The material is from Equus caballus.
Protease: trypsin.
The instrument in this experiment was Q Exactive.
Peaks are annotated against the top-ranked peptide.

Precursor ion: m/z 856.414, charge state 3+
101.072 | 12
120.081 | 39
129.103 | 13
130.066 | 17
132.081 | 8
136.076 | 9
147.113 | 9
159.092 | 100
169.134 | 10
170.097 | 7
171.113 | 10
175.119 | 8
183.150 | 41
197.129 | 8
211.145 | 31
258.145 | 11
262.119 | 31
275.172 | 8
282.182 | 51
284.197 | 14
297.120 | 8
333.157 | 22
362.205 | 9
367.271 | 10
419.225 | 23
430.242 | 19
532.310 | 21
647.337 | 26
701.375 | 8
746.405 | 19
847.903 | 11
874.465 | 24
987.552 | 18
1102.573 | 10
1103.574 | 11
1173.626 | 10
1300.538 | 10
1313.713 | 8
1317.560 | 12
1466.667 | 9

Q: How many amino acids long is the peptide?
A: Its length is 23 residues.

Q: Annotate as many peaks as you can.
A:
147.113 → y1+ +K
275.172 → y2+ +Q
362.205 → y3+ +S
419.225 → y4+ +G
532.310 → y5+ +L
647.337 → y6+ +D
746.405 → y7+ +V
874.465 → y8+ +Q
987.552 → y9+ +L
1173.626 → y10+ +W
262.119 → b2+ +FN
333.157 → b3+ +A
129.103 → y1-H2O+
258.145 → y2-NH3+
171.113 → int. LG
101.072 → immonium Q
120.081 → immonium F
159.092 → immonium W

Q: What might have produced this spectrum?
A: FNAWTAQSNSASEWLQVDLGSQK
Match confidence: firm